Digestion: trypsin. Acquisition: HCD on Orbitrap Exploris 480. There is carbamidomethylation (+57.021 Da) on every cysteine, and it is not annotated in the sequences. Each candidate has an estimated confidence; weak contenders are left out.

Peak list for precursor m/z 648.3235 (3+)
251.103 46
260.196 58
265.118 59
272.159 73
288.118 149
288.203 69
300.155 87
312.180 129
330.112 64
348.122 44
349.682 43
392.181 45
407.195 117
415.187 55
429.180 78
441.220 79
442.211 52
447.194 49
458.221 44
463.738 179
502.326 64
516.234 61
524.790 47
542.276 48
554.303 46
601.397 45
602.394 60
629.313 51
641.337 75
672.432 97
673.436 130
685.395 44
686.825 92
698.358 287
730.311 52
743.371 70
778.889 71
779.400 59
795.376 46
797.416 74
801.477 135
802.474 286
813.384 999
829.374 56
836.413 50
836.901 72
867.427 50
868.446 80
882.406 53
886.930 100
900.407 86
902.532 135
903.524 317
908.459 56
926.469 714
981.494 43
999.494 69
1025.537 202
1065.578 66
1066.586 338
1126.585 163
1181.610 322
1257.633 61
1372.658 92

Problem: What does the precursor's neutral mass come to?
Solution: Subtract 1.00728 from the m/z and multiply the result by 3: 1941.949 Da.

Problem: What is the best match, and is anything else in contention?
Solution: GLTDALDMTVIN(+0.98)GSLEHR
Assignment confidence: 0.99

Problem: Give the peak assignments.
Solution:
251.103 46 unknown
260.196 58 unknown
265.118 59 unknown
272.159 73 b3
288.118 149 int. TDA
288.203 69 unknown
300.155 87 int. DAL
312.180 129 y2
330.112 64 int. DMT-H2O
348.122 44 int. DMT
349.682 43 y6++
392.181 45 unknown
407.195 117 y7++
415.187 55 unknown
429.180 78 unknown
441.220 79 y3
442.211 52 unknown
447.194 49 unknown
458.221 44 b5
463.738 179 y8++
502.326 64 unknown
516.234 61 unknown
524.790 47 unknown
542.276 48 unknown
554.303 46 y4
601.397 45 unknown
602.394 60 unknown
629.313 51 y11++
641.337 75 y5
672.432 97 unknown
673.436 130 unknown
685.395 44 unknown
686.825 92 y12++
698.358 287 y6
730.311 52 unknown
743.371 70 y13++
778.889 71 y14++
779.400 59 unknown
795.376 46 y7-H2O
797.416 74 unknown
801.477 135 unknown
802.474 286 unknown
813.384 999 y7
829.374 56 unknown
836.413 50 unknown
836.901 72 unknown
867.427 50 unknown
868.446 80 unknown
882.406 53 unknown
886.930 100 y16++
900.407 86 b9-H2O
902.532 135 unknown
903.524 317 unknown
908.459 56 y8-H2O
926.469 714 y8
981.494 43 unknown
999.494 69 unknown
1025.537 202 y9
1065.578 66 unknown
1066.586 338 unknown
1126.585 163 y10
1181.610 322 unknown
1257.633 61 y11
1372.658 92 y12

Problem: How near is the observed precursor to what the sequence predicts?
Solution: Calc. m/z 648.3228, error +1.1 ppm.